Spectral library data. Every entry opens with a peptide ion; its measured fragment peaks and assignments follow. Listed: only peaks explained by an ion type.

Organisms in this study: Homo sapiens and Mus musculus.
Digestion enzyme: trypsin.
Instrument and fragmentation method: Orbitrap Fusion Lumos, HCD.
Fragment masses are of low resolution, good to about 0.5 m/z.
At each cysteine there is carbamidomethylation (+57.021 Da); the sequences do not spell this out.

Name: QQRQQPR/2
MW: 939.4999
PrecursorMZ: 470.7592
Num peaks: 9
175.27 8 y_1
255.21 10 y_2-NH3
257.22 38 b_2
272.30 13 y_2
400.28 32 y_3
413.35 34 b_3
462.18 100 parent-H2O^2
528.33 55 y_4
529.43 14 y_4 iso1
Probability correct: 99%

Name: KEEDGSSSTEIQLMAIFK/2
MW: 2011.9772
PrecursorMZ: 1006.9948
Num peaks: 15
120.20 22 immonium F
129.24 65 y_1-H2O
147.17 28 y_1
240.32 26 b_2-H2O
294.29 100 y_2
478.39 52 y_4
502.35 61 b_4
582.42 39 b_11^2
609.35 41 y_5
646.50 55 b_6 or b_12^2
702.96 26 b_13^2
705.34 28 a_7
722.49 28 y_6
733.44 26 b_7
998.23 23 parent-H2O^2
Probability correct: 99%